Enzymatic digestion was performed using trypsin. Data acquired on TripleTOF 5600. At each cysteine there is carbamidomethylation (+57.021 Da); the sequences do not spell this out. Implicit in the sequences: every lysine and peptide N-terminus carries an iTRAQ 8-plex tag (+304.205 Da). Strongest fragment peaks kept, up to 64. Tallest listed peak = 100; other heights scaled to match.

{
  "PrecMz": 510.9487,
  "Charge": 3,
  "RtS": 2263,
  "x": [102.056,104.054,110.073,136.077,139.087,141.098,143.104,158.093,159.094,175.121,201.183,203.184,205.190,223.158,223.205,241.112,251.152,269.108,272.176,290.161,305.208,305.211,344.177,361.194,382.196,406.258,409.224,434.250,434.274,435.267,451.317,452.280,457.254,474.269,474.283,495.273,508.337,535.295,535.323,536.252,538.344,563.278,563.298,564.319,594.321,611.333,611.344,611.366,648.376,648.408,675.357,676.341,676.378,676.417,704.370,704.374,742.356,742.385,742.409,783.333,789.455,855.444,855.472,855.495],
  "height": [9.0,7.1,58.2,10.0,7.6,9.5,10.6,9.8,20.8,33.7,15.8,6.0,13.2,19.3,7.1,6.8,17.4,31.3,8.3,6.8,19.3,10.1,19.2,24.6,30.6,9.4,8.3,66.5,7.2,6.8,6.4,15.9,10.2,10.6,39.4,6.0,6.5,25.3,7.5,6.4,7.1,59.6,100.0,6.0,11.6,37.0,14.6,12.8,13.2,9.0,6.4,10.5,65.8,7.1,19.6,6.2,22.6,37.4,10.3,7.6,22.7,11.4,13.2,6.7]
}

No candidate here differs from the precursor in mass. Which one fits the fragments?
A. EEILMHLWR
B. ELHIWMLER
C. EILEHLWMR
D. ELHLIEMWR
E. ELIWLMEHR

Best fit: A
b and y ion matches: 10 for A, 2 for B, 4 for C, 3 for D and 2 for E.

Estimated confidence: 99%
Interpreted peaks:
mz,ion
563.298,b2
434.250,b1
676.378,b3
110.073,Imm-H
474.283,y3
742.385,y5
175.121,y1
269.108,int. MH
535.295,a2
361.194,y2
789.455,b4
159.094,Imm-W
223.158,int. HL-CO
344.177,y2-NH3
251.152,int. HL
611.344,y4
855.472,y6
648.376,a3
594.321,y4-NH3
457.254,y3-NH3
305.211,intact tag
158.093,y1-NH3
406.258,a1
102.056,Imm-E
104.054,Imm-M
241.112,int. MH-CO
495.273,int. ILMH